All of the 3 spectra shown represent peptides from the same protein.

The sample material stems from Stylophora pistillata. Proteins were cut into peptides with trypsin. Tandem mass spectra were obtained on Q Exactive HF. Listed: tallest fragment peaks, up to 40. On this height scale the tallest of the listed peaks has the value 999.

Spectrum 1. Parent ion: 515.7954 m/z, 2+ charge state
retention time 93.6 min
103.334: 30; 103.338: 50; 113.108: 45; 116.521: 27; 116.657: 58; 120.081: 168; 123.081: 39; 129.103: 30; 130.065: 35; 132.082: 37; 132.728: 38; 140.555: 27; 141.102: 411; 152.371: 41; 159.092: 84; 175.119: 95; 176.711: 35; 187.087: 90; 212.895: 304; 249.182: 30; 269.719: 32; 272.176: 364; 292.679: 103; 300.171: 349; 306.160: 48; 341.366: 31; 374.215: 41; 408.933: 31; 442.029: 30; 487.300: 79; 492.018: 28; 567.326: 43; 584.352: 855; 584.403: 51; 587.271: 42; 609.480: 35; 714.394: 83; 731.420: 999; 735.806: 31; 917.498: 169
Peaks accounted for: 175.119 y1, 374.215 y3, 487.300 y4, 584.352 y5, 292.679 y5++, 731.420 y6, 917.498 y7, 300.171 b2, 567.326 y5-NH3, 714.394 y6-NH3, 272.176 a2, 120.081 imm F, 159.092 imm W
Shortlist:
1) IWFPLQAR (0.99)

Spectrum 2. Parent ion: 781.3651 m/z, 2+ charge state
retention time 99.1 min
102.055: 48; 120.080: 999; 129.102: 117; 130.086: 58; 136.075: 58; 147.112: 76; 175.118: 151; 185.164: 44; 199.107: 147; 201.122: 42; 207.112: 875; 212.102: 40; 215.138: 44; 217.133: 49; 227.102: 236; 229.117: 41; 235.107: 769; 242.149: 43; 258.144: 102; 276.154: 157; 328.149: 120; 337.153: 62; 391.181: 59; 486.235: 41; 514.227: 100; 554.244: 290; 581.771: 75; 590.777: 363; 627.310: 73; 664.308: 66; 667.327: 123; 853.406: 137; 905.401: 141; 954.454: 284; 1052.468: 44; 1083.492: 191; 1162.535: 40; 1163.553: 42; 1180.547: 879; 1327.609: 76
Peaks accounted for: 147.112 y1, 276.154 y2, 391.181 y3, 554.244 y4, 667.327 y5, 853.406 y6, 954.454 y7, 1083.492 y8, 1180.547 y9, 590.777 y9++, 1327.609 y10, 664.308 y10++, 235.107 b2, 129.102 y1-H2O, 130.086 y1-NH3, 258.144 y2-H2O, 1162.535 y9-H2O, 581.771 y9-H2O++, 207.112 a2, 199.107 PE-CO internal, 227.102 PE internal, 328.149 PET internal, 514.227 PETW internal, 627.310 PETWI internal, 102.055 imm E, 120.080 imm F, 136.075 imm Y
Shortlist:
1) SFFPETWIYDEK (0.99)

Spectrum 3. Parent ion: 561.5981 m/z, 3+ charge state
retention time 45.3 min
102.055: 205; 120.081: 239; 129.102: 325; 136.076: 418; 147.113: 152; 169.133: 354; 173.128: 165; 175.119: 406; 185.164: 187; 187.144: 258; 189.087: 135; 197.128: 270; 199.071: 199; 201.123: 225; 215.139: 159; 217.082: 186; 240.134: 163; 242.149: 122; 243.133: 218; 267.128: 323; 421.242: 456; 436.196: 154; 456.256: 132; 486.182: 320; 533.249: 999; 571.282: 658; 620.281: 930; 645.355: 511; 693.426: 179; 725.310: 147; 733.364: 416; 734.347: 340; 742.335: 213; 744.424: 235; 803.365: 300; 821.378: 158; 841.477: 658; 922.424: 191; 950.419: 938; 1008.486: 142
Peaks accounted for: 175.119 y1, 436.196 y3, 533.249 y4, 267.128 y4++, 620.281 y5, 733.364 y6, 456.256 b4, 571.282 b5, 734.347 b6, 821.378 b7, 950.419 b8, 803.365 b7-H2O, 922.424 a8, 173.128 LS-CO internal, 189.087 SE-CO internal, 199.071 SE-H2O internal, 201.123 LS internal, 215.139 EL-CO internal, 217.082 SE internal, 243.133 EL internal, 102.055 imm E, 136.076 imm Y
Shortlist:
1) RAVEDYSELSPTC[+57.0215]R (0.99)

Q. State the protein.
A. C3/C5 convertase (C3, A0A2B4SDG2).